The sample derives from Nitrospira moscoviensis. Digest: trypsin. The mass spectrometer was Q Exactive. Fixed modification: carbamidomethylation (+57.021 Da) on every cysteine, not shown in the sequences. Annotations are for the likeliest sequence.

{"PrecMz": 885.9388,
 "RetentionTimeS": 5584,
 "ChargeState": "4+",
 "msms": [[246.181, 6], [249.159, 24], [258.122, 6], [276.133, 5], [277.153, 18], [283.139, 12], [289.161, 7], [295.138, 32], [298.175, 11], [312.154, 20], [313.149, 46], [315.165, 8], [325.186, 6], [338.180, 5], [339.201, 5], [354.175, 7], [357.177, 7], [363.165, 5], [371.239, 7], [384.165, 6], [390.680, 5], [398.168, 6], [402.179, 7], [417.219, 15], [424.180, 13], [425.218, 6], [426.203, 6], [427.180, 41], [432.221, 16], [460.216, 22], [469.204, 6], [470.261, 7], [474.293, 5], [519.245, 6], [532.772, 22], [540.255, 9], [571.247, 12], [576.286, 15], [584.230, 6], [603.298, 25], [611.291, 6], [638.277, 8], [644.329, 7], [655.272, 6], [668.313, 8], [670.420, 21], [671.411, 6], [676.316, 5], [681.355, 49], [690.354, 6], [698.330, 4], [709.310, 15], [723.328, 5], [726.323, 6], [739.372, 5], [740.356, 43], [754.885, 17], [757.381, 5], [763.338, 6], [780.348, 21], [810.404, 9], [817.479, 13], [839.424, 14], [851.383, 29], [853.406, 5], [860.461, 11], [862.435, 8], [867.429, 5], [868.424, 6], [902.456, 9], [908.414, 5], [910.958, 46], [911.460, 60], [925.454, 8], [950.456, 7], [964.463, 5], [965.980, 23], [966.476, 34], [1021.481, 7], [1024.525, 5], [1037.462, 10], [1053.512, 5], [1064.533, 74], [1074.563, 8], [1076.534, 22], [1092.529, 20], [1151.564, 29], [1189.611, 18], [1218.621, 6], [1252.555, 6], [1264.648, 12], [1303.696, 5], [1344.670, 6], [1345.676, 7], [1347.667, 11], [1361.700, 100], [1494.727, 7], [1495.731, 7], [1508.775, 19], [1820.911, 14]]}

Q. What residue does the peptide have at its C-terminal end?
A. The residue is arginine (R).

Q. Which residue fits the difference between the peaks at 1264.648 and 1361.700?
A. That is a gap of 97.052, so it matches proline (P) (residue mass 97.053).

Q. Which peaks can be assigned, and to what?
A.
int(AW) 258.12
int(QF) 276.13
int(PNA) 283.14
y2 289.16
int(QPS-H2O) 295.14
int(PLS) 298.18
int(PVD) 312.15
int(QPS) 313.15
int(SQV) 315.17
int(VQP) 325.19
b4 339.20
int(PNAA) 354.18
int(SQF) 363.17
int(DPNA) 398.17
y3 417.22
int(PVDD) 427.18
int(PSQF) 460.22
y8^2 532.77
y9^2 576.29
y4 603.30
int(PNAAAW) 611.29
int(PVDDPN) 638.28
y11^2 681.36
y5-NH3 723.33
y5 740.36
y12^2 754.89
y13-NH3^2 810.40
y6 839.42
y14^2 862.44
y15^2 910.96
y15^2 13C 911.46
b10 950.46
y16-H2O^2 965.98
y16-NH3^2 966.48
y17^2 1024.53
y8 1064.53
b12 1092.53
y9 1151.56
y10 1264.65
y11-NH3 1344.67
y11-NH3 13C 1345.68
y11 1361.70
y26^2 1494.73
y12 1508.78
y15 1820.91

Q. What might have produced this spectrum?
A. GALPVDDPNAAAWSQVQPSQFPLSPQVHWQNR
Confidence: firm

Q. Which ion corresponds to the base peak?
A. The annotation at m/z 1361.700 is y11, which stands for the last 11 residues (PLSPQVHWQNR), charge 1+.

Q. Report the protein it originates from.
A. Putative nitrite oxidoreductase, membrane subunit (NITMOv2_0740, A0A0K2G877), residues 47 to 78.

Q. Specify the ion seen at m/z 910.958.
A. The peak at m/z 910.958 is assigned to y15^2, which represents the last 15 residues (PSQFPLSPQVHWQNR), charge 2+.

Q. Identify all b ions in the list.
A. b4, b10 and b12.